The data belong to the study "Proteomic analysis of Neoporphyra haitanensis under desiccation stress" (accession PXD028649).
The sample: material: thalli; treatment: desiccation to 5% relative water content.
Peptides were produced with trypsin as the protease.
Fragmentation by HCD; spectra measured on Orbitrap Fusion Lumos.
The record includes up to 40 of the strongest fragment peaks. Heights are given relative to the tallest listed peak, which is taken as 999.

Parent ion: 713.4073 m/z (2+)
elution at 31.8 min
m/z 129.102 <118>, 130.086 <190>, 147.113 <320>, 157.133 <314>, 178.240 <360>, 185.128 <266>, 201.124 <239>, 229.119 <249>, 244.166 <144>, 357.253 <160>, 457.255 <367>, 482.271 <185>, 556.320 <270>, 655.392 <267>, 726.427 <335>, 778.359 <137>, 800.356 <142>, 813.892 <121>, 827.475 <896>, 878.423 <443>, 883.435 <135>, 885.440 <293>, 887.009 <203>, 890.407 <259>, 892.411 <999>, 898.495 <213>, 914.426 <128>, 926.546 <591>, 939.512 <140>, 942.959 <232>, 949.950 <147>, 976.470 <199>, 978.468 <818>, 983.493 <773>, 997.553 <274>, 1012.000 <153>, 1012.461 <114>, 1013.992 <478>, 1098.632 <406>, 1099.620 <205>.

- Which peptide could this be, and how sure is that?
  EVVTAVTAVVPANR (0.99)

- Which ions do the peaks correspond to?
  y4 457.255
y5 +V 556.320
y6 +V 655.392
y7 +A 726.427
y8 +T 827.475
y9 +V 926.546
y11 +TA 1098.632
b2 +EV 229.119
a2 201.124

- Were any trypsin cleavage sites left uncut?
  Zero missed sites.

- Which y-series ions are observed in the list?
  y4, y5, y6, y7, y8, y9 and y11.

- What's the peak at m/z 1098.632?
  Identity of m/z 1098.632: y11 - the last 11 residues (TAVTAVVPANR), charge 1+.